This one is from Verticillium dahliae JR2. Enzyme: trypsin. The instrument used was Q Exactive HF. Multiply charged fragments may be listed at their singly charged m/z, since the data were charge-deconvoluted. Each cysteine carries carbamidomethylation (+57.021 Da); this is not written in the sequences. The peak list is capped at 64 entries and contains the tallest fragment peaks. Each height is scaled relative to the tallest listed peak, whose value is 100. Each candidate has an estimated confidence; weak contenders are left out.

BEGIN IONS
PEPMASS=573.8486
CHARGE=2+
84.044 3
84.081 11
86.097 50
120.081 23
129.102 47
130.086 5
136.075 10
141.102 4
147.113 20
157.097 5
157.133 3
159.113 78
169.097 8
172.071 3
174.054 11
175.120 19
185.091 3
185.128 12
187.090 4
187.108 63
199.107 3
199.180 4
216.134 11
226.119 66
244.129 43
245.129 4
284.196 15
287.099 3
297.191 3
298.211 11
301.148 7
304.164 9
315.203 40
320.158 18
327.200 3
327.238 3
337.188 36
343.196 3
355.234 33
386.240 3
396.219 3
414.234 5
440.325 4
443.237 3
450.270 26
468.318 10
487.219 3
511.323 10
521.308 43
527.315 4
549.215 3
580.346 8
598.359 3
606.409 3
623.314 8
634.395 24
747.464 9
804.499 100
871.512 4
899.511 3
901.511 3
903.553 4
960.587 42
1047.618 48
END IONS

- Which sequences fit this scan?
  VSGVGLLALW[+3.9949]K
Est. probability: 90%
Alternative assignments: none found

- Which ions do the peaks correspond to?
  147.113 is y_1+; 337.188 is y_2+; 450.270 is y_3+; 521.308 is y_4+; 634.395 is y_5+; 804.499 is y_7+; 960.587 is y_9+; 1047.618 is y_10+; 187.108 is b_2+; 244.129 is b_3+; 343.196 is b_4+; 129.102 is y_1-H2O+; 130.086 is y_1-NH3+; 320.158 is y_2-NH3+; 169.097 is b_2-H2O+; 226.119 is b_3-H2O+; 159.113 is a_2+; 216.134 is a_3+; 315.203 is a_4+; 157.097 is int GV; 157.133 is int LA-CO; 185.128 is int LA; 284.196 is int GLL; 298.211 is int LLA; 301.148 is int SGVG; 304.164 is int LW[+3.9949]; 327.200 is int GVGL; 355.234 is int GLLA; 84.081 is imm. K-NH3; 86.097 is imm. L/I

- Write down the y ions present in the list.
  y1, y2, y3, y4, y5, y7, y9 and y10.

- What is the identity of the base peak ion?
  The ion y_7+ gives the peak at m/z 804.499; it corresponds to the last 7 residues (GLLALWK), charge 1+.

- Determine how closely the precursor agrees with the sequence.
  Calc. m/z 573.8477, error +1.6 ppm.